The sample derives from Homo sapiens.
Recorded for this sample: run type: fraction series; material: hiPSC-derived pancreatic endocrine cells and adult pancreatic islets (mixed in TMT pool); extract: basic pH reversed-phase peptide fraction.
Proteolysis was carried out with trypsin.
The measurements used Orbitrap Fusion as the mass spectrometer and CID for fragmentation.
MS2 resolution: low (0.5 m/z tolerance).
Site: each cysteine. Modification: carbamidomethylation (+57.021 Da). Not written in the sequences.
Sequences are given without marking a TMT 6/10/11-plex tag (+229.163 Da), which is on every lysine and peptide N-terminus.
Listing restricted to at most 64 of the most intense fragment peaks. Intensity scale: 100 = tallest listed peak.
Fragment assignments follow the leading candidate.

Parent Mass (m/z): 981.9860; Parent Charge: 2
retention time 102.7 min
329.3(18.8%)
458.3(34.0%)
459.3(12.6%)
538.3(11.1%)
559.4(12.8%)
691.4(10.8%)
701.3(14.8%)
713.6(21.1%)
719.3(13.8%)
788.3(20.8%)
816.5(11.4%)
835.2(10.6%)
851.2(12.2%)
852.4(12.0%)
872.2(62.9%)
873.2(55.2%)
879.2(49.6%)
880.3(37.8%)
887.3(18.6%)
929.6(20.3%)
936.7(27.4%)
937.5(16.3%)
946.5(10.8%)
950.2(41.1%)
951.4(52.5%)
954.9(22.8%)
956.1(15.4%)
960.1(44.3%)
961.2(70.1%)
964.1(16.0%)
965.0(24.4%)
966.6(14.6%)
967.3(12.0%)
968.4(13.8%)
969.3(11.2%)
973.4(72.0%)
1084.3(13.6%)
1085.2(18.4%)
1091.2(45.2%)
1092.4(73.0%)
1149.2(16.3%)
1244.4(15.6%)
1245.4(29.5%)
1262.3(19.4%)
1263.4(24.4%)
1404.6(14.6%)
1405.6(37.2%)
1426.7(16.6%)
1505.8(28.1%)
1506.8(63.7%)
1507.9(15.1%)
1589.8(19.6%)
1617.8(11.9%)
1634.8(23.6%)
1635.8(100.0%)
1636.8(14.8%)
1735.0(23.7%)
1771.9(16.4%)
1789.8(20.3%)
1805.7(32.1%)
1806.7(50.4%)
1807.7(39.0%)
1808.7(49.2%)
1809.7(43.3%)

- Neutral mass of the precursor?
  It comes to 1961.957 Da, via (m/z − 1.00728) × 2.

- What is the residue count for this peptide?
  14 residues long.

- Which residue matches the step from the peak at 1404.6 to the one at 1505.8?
  Peak-to-peak difference 101.2; matches threonine (T), residue mass 101.0.

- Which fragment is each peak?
  y4+ (538.3), y7+ (872.2), y9+ (1084.3), y11+ (1404.6), y12+ (1505.8), y13+ (1634.8), b1+ (329.3), b2+ (458.3), b3+ (559.4), b4+ (719.3), b5+ (879.2), b7+ (1091.2), b9+ (1262.3), y8-H2O+ (967.3), y8-NH3+ (968.4), b9-NH3+ (1245.4), a5+ (851.2), y5+ or b4-H2O+ (701.3), y10+ or b9-H2O+ (1244.4), b2+ iso1 (459.3)

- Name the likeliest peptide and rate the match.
  VETCCVIGNYYSLR
Posterior probability: 99%

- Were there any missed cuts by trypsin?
  No, none.

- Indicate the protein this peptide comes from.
  Cell division cycle protein 23 homolog (CDC23, Q9UJX2), residues 331 to 344.